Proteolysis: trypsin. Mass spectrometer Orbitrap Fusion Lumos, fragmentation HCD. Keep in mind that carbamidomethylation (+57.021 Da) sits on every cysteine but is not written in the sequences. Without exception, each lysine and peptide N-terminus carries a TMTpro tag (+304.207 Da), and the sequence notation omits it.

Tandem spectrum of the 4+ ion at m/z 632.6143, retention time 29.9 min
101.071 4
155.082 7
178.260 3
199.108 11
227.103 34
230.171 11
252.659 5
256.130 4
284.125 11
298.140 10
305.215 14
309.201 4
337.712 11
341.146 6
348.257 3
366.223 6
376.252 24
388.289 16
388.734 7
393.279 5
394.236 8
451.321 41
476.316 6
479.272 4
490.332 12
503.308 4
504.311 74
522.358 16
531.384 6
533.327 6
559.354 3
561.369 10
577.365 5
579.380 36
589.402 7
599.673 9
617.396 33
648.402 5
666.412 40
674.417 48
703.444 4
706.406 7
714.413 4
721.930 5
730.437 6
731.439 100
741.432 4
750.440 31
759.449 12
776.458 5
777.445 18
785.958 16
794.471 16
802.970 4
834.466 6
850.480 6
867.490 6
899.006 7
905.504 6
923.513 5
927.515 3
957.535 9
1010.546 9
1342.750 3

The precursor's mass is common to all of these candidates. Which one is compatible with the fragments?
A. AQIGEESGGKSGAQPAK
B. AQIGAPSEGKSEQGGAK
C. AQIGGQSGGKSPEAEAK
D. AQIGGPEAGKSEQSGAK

Answer: D (AQIGGPEAGKSEQSGAK).

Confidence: 99%
Annotation:
  731.44 b5
  504.31 b2
  674.42 b4
  451.32 y1
  666.41 y4
  579.38 y3
  227.10 PE internal
  617.40 b3
  750.44 y9++
  376.25 b1
  777.45 y5-NH3
  522.36 y2
  785.96 y10++
  794.47 y5
  305.22 intact tag
  759.45 b10++
  490.33 GK internal
  199.11 PE-CO internal
  284.13 GPE internal
  561.37 y3-H2O
  298.14 PEA internal
  1010.55 y7
  599.67 y12+++
  957.54 b7
  589.40 a3
  388.73 y5-H2O++
  155.08 GP internal
  899.01 y12++
  706.41 GKSE internal
  476.32 a2
  867.49 b12++
  905.50 y6-H2O
  850.48 y11++
  341.15 GGPE internal
  648.40 y4-H2O
  776.46 y5-H2O
  577.37 GKS internal
  721.93 y8++
  923.51 y6
  802.97 b11++
  703.44 a5
  741.43 y9-H2O++
  101.07 imm. Q
  714.41 b5-NH3
  348.26 a1
  559.35 GKS-H2O internal
  927.52 y13++